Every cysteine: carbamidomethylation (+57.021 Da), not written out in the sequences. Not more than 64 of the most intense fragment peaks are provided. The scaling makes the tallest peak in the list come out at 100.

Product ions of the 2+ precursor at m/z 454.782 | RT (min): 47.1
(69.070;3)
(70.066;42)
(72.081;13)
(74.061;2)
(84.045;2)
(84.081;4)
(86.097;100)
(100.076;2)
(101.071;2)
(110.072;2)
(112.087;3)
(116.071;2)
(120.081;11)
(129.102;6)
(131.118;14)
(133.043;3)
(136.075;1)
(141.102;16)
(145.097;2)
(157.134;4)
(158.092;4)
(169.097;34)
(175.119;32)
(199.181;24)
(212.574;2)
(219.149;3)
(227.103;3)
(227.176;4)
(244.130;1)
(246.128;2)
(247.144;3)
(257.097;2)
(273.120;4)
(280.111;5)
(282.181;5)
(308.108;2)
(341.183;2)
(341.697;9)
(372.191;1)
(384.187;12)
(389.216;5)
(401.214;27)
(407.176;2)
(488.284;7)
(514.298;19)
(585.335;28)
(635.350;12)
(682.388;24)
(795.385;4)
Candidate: ILPALPER
Conf.: confident, 99%
Modifications: none
Monoisotopic mass: 907.5491 Da
Share of listed intensity explained: 75%
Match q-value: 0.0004
Residues whose order the peaks leave open: P6-E7
Ions assigned: 86.097 L/I immonium; 70.066 P immonium; 169.097 internal-PA; 175.119 y1; 585.335 y5; 401.214 y3; 199.181 a2; 682.388 y6; 514.298 y4; 141.102 internal-PA-CO; 384.187 y3-NH3; 341.697 y6++; 282.181 internal-LPA; 227.176 b2; 158.092 y1-NH3; 227.103 internal-PE; 112.087 R-NH3 immonium; 84.045 E-H2O immonium

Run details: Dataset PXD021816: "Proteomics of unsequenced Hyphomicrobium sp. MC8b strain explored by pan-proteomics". The analysed material came from Hyphomicrobium sp. MC8b. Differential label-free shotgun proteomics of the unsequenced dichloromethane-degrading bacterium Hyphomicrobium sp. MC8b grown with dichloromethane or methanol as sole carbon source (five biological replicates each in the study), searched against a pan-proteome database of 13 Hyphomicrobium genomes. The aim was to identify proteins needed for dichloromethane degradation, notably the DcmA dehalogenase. Experimental condition: strain: MC8b; material: cells; medium: mineral minimal medium; time: exponential phase; genome: PRJEB40967. The proteins underwent trypsin digestion. Spectra from Q Exactive HF.